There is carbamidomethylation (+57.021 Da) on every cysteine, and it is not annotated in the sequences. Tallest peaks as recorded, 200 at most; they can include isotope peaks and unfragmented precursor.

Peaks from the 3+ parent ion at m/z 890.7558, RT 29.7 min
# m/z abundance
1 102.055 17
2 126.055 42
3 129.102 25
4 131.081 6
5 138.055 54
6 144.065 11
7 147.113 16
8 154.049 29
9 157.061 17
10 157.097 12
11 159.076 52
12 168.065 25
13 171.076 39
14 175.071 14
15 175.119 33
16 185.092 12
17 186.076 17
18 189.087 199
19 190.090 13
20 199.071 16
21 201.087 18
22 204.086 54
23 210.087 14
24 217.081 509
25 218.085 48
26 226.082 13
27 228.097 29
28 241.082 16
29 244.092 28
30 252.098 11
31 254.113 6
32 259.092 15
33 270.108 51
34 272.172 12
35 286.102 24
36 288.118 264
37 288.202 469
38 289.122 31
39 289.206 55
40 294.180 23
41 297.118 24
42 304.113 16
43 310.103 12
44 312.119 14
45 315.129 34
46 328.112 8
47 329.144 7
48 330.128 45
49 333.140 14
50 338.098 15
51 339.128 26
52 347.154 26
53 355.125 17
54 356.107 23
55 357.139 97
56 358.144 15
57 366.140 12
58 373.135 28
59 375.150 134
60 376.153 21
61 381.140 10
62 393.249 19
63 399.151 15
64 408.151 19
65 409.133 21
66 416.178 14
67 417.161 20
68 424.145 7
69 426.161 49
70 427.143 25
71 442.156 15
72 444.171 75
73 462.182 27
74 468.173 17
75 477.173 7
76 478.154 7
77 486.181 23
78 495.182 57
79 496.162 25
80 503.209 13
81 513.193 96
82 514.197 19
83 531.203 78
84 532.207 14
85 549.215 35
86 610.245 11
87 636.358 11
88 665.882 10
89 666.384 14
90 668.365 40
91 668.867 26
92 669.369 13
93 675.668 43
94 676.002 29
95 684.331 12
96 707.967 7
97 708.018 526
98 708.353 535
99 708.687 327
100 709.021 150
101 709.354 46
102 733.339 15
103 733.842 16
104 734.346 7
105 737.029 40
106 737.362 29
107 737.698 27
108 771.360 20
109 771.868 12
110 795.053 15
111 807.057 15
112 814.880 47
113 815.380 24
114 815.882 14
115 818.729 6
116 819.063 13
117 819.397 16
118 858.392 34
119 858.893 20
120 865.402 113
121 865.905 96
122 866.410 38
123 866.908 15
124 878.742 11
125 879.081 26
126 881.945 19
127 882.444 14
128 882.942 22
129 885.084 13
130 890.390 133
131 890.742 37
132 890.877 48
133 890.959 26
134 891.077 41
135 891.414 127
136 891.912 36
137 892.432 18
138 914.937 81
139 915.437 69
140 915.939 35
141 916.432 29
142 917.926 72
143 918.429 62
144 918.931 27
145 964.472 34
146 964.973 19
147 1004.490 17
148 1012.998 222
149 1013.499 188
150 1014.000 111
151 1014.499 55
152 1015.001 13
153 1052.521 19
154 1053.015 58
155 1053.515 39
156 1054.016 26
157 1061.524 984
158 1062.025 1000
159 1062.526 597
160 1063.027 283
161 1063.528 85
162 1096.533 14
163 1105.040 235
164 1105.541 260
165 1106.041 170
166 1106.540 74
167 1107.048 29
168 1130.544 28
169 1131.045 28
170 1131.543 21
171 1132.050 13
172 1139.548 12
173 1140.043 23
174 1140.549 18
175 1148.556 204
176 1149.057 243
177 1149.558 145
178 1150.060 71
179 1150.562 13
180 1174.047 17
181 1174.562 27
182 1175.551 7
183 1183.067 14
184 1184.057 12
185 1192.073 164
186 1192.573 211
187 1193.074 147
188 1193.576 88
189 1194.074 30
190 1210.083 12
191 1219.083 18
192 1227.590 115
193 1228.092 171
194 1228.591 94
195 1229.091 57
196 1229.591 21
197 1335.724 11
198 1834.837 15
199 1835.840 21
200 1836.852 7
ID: SEASSSPPVVTSSSHSRAPCQAGDLR
Probability: 99%
Competing matches: -
Matched intensity: 70% | Bonds covered: 14 of 25 | Source protein: Transcription factor SOX-2 (SOX2, P48431) | Measured neutral mass: 2669.246 Da
Fragment matches: 102.055 E immonium; 131.081 int. AS-CO; 157.061 int. SS-H2O; 157.097 int. SP-CO; 159.076 int. AS; 175.071 int. SS; 175.119 y1; 185.092 int. SP; 189.087 a2; 190.090 a2 isotope; 199.071 b2-H2O; 201.087 int. EA; 217.081 b2; 218.085 b2 isotope; 244.092 int. AGD; 270.108 b3-H2O; 288.118 b3; 288.202 y2; 289.122 b3 isotope; 289.206 y2 isotope; 294.180 int. PPV; 333.140 int. ASSS; 347.154 a4; 357.139 b4-H2O; 358.144 b4-H2O isotope; 375.150 b4; 376.153 b4 isotope; 393.249 int. PPVV; 444.171 b5-H2O; 462.182 b5; 531.203 b6-H2O; 532.207 b6-H2O isotope; 549.215 b6; 684.331 y12²⁺; 771.360 y14²⁺; 771.868 y14²⁺ isotope; 795.053 y23³⁺; 814.880 y15²⁺; 815.380 y15²⁺ isotope; 815.882 y15²⁺ 2nd isotope; 818.729 y24³⁺; 819.063 y24³⁺ isotope; 819.397 y24³⁺ 2nd isotope; 865.402 y16²⁺; 865.905 y16²⁺ isotope; 866.410 y16²⁺ 2nd isotope; 866.908 y16²⁺ 3rd isotope; 885.084 prec-NH3³⁺; 914.937 y17²⁺; 915.437 y17²⁺ isotope; 915.939 y17²⁺ 2nd isotope; 916.432 y17²⁺ 3rd isotope; 917.926 b19-NH3²⁺; 918.429 b19-NH3²⁺ isotope; 918.931 b19-NH3²⁺ 2nd isotope; 964.472 y18²⁺; 964.973 y18²⁺ isotope; 1004.490 y19-NH3²⁺; 1012.998 y19²⁺; 1013.499 y19²⁺ isotope; 1014.000 y19²⁺ 2nd isotope; 1014.499 y19²⁺ 3rd isotope; 1052.521 y20-H2O²⁺; 1053.015 y20-NH3²⁺; 1053.515 y20-NH3²⁺ isotope; 1054.016 y20-NH3²⁺ 2nd isotope; 1061.524 y20²⁺; 1062.025 y20²⁺ isotope; 1062.526 y20²⁺ 2nd isotope; 1063.027 y20²⁺ 3rd isotope; 1096.533 y21-NH3²⁺; 1105.040 y21²⁺; 1105.541 y21²⁺ isotope; 1106.041 y21²⁺ 2nd isotope; 1106.540 y21²⁺ 3rd isotope; 1139.548 y22-H2O²⁺; 1140.043 y22-NH3²⁺; 1140.549 y22-NH3²⁺ isotope; 1148.556 y22²⁺; 1149.057 y22²⁺ isotope; 1149.558 y22²⁺ 2nd isotope; 1150.060 y22²⁺ 3rd isotope; 1183.067 y23-H2O²⁺; 1192.073 y23²⁺; 1192.573 y23²⁺ isotope; 1193.074 y23²⁺ 2nd isotope; 1193.576 y23²⁺ 3rd isotope; 1219.083 y24-NH3²⁺; 1227.590 y24²⁺; 1228.092 y24²⁺ isotope; 1228.591 y24²⁺ 2nd isotope; 1229.091 y24²⁺ 3rd isotope; 1834.837 b19-NH3; 1835.840 b19-NH3 isotope; 1836.852 b19-NH3 2nd isotope

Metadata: Taxon: Homo sapiens. The sample: method: strong cation exchange fractionation; extract: strong cation exchange peptide fraction; fraction: SCX fraction 5. Protein cleavage by trypsin. Ions fragmented via HCD.